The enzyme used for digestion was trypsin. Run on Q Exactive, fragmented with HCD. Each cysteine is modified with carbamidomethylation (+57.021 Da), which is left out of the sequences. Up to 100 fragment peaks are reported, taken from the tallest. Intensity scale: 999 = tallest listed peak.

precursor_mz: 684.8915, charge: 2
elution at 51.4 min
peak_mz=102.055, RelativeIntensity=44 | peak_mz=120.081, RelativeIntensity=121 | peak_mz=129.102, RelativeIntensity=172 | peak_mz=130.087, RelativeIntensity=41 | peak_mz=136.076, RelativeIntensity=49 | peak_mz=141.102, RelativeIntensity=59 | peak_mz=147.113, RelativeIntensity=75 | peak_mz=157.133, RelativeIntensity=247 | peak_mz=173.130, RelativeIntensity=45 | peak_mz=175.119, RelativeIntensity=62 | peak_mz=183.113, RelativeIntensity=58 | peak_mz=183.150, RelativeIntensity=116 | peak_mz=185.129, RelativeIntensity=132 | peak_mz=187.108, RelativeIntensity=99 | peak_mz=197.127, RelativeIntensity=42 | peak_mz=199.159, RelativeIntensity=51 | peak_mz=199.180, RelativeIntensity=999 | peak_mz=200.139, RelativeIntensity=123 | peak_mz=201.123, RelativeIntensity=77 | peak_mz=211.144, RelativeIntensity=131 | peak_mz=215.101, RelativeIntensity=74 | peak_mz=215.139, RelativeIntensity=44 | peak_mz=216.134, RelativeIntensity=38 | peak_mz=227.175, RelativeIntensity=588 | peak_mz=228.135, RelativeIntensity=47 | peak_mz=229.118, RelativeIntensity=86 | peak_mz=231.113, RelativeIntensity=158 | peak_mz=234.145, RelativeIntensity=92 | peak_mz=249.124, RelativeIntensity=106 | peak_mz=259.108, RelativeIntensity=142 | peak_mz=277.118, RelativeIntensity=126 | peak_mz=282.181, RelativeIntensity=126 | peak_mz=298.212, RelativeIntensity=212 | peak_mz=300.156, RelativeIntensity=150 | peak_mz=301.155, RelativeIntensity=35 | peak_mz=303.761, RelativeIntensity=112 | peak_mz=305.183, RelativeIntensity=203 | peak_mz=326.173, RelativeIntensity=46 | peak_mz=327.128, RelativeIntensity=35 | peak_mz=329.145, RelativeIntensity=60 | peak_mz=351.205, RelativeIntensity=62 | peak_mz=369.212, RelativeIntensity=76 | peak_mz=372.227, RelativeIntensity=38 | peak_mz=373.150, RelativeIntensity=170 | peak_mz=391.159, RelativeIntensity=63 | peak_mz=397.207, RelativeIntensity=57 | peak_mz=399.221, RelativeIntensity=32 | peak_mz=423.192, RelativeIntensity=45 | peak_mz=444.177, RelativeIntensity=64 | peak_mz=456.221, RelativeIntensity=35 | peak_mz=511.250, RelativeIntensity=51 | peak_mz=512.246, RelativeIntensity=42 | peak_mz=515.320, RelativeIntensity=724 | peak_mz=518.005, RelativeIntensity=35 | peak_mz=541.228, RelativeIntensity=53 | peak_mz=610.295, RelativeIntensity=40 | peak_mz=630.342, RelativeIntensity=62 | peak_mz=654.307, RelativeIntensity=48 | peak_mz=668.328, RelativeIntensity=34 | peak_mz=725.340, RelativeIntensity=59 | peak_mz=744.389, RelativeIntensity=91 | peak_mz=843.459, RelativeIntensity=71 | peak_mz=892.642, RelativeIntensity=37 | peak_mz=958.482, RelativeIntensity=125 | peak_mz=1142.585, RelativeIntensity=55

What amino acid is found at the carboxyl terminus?
Lysine, K.

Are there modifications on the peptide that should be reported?
Negative.

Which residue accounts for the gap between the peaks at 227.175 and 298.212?
The gap amounts to 71.037; the matching residue is alanine (A) at residue mass 71.037.

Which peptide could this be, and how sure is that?
* IIAIDVNDPLASK, probability 0.99

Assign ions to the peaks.
129.10: y(1)-18 | 130.09: y(1)-17 | 147.11: y(1) | 157.13: internal-IA-28 | 183.15: internal-PL-28 | 185.13: internal-IA | 187.11: internal-DV-28 | 199.18: a(2) | 201.12: internal-ID-28 | 211.14: internal-PL | 215.10: internal-DV | 216.13: y(2)-18 | 227.18: b(2) | 229.12: internal-ID | 234.15: y(2) | 282.18: internal-PLA | 298.21: b(3) | 300.16: internal-AID | 305.18: y(3) | 326.17: internal-DPL | 327.13: internal-NDP | 329.15: internal-DVN | 369.21: internal-PLAS | 397.21: internal-DPLA | 399.22: internal-AIDV | 515.32: y(5) | 630.34: y(6) | 744.39: y(7) | 843.46: y(8) | 958.48: y(9)